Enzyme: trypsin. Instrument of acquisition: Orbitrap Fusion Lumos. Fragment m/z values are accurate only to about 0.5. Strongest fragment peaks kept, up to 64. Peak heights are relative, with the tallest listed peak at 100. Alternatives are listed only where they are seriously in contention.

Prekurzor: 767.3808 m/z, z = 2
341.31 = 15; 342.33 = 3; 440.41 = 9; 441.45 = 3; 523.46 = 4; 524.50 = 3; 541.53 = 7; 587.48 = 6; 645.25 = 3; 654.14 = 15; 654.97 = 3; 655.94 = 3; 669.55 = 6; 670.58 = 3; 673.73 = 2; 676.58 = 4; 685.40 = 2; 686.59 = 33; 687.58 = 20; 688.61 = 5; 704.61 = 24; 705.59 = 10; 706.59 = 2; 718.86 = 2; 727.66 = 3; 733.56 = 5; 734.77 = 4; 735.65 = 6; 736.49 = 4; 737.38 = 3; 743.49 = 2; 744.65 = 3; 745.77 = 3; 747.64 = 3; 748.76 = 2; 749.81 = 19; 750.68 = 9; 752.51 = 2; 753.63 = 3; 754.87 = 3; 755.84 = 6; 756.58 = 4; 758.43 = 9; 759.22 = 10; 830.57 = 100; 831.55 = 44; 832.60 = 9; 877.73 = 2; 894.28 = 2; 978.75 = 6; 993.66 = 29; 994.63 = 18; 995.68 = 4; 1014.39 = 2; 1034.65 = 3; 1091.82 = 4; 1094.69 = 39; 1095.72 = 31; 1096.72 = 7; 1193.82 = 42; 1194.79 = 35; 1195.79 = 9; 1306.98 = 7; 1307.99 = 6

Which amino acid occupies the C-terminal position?
Arginine, written R.

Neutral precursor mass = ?
1532.747 Da. Working: subtract the proton mass 1.00728 from the m/z, then multiply by 2.

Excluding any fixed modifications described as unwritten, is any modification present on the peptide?
No reportable modification.

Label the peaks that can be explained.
{"733.56": "y6", "830.57": "y7 +P", "993.66": "y8 +Y", "1094.69": "y9 +T", "1193.82": "y10 +V", "654.14": "y11^2 +I", "341.31": "b3 +NLI", "440.41": "b4 +V", "541.53": "b5 +T", "704.61": "b6 +Y", "523.46": "b5-H2O", "686.59": "b6-H2O", "758.43": "precursor-H2O^2", "441.45": "b4 isotope", "705.59": "b6 isotope", "831.55": "y7 isotope", "994.63": "y8 isotope", "1095.72": "y9 isotope", "1194.79": "y10 isotope"}

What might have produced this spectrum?
NLIVTYPGEEQDR
Confidence: very strong

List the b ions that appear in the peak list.
b3, b4, b5 and b6.